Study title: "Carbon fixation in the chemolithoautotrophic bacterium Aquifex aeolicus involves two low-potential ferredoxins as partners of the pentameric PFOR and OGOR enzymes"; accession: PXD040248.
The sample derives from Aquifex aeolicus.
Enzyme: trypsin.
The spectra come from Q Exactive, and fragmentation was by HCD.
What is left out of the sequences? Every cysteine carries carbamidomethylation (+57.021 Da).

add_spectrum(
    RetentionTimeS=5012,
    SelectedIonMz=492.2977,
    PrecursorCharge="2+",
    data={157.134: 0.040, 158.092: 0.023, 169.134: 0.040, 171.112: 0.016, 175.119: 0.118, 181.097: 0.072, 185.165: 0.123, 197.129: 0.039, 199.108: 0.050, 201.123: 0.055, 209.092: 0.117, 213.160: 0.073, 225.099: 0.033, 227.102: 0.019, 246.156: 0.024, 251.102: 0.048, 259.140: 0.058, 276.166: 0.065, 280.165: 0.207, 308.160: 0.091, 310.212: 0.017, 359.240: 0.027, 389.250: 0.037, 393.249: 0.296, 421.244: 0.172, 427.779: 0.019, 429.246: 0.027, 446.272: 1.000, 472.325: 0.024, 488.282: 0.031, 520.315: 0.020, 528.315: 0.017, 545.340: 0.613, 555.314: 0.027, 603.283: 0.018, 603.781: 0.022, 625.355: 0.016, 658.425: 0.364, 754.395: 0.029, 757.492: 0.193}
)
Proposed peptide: EPVIEKLR
Match confidence: 70%
Measured neutral mass: 982.581 Da
What each peak is: {"545.340": "y4", "658.425": "y5", "757.492": "y6", "421.244": "b4-18", "185.165": "int. VI-28", "175.119": "y1", "209.092": "b2-18", "308.160": "b3-18", "213.160": "int. VI", "199.108": "a2", "169.134": "int. PV-28", "197.129": "int. PV", "158.092": "y1-17", "227.102": "b2", "427.779": "y7^2", "310.212": "int. PVI", "528.315": "y4-17"}